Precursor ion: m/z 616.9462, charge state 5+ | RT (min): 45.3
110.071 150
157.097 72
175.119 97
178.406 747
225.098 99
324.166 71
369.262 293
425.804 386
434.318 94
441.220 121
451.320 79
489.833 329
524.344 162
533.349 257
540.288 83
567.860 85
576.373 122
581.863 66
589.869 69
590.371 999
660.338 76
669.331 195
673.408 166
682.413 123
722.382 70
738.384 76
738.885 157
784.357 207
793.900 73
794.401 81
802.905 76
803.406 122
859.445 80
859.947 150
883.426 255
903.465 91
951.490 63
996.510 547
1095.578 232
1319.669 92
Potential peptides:
  [+304.2071]-K[+304.2071]LQSNPSLEGVSHVIVDEVHER (prob. 0.99)
Modifications: a TMTpro tag on the N-terminus and a TMTpro tag on K1; Mass error: +1.1 ppm; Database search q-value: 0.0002; Protein: ATP-dependent RNA helicase DHX30 (DHX30, Q7L2E3); Order not fixed by the main ion series: P6-S7, G10-V11, S12-H13, H20-E21
Peaks accounted for:
110.071 150 H immonium
157.097 72 internal-GV
175.119 97 y1
178.406 747 unassigned
225.098 99 internal-SH
324.166 71 internal-VSH
369.262 293 b1^2+
425.804 386 b2^2+
434.318 94 unassigned
441.220 121 y3
451.320 79 unassigned
489.833 329 b3^2+
524.344 162 b4-18^2+
533.349 257 b4^2+
540.288 83 y4
567.860 85 unassigned
576.373 122 unassigned
581.863 66 b5-17^2+
589.869 69 unassigned
590.371 999 b5^2+
660.338 76 y11^2+
669.331 195 y5
673.408 166 b7-18^2+
682.413 123 b7^2+
722.382 70 unassigned
738.384 76 y13^2+
738.885 157 unassigned
784.357 207 y6
793.900 73 y14-18^2+
794.401 81 y14-18^2+ 13C
802.905 76 y14^2+
803.406 122 y14^2+ 13C
859.445 80 y15^2+
859.947 150 y15^2+ 13C
883.426 255 y7
903.465 91 unassigned
951.490 63 y17^2+
996.510 547 y8
1095.578 232 y9
1319.669 92 y11

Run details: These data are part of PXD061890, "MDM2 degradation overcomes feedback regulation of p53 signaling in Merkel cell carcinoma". This one is from Homo sapiens. Proteolytic enzyme: trypsin. Recorded with HCD fragmentation (instrument: Orbitrap Fusion Lumos).